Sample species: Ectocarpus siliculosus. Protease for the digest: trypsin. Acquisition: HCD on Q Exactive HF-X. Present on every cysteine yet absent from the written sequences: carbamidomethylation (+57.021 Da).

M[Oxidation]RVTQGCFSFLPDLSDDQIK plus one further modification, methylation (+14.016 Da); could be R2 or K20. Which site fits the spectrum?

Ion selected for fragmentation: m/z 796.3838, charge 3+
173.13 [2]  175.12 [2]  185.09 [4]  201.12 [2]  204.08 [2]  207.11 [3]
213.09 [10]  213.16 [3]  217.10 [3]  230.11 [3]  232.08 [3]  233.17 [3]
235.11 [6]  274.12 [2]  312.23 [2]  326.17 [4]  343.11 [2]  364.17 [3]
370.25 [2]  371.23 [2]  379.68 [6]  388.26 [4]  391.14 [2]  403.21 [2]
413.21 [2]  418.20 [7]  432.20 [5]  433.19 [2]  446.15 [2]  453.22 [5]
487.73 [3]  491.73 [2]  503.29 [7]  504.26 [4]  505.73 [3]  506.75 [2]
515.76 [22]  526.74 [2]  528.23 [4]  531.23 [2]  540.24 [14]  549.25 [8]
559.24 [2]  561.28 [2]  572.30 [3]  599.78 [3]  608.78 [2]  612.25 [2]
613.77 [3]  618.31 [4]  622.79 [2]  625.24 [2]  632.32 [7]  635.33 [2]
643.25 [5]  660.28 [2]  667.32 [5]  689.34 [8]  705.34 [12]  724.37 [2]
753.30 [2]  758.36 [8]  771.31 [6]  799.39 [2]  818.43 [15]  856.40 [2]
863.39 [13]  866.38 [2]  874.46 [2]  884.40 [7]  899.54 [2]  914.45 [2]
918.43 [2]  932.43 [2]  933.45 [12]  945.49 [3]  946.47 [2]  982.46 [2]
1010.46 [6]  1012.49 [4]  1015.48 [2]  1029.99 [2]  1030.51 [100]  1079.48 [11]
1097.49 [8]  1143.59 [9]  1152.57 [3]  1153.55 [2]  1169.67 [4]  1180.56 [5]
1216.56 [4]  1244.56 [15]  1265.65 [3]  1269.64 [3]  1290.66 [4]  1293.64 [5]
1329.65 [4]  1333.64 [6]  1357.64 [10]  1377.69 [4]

It is on R2, making the peptide M[Oxidation]R[Methyl]VTQGCFSFLPDLSDDQIK. A fit to y9++ at 515.76, y9 at 1030.51 and b10 at 1244.56 is obtained with R2 and not with K20.

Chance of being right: 99%
Identified fragments: [(388.26, "y3"), (503.29, "y4"), (618.31, "y5"), (705.34, "y6"), (818.43, "y7"), (933.45, "y8"), (1030.51, "y9"), (515.76, "y9++"), (1143.59, "y10"), (572.30, "y10++"), (1290.66, "y11"), (1377.69, "y12"), (863.39, "b7"), (432.20, "b7++"), (1010.46, "b8"), (505.73, "b8++"), (1097.49, "b9"), (549.25, "b9++"), (1244.56, "b10"), (622.79, "b10++"), (1357.64, "b11"), (370.25, "y3-H2O"), (371.23, "y3-NH3"), (1012.49, "y9-H2O"), (506.75, "y9-H2O++"), (799.39, "b7-CH4SO"), (1079.48, "b9-H2O"), (540.24, "b9-H2O++"), (1180.56, "b10-CH4SO"), (613.77, "b10-H2O++"), (1293.64, "b11-CH4SO"), (982.46, "a8"), (1216.56, "a10"), (1329.65, "a11"), (173.13, "internal VT-CO"), (185.09, "internal PD-CO"), (201.12, "internal VT"), (207.11, "internal FS-CO"), (213.09, "internal PD"), (217.10, "internal FS-H2O"), (230.11, "internal TQ"), (235.11, "internal FS"), (326.17, "internal LPD"), (413.21, "internal PDLS"), (446.15, "internal SDDQ"), (643.25, "internal PDLSDD")]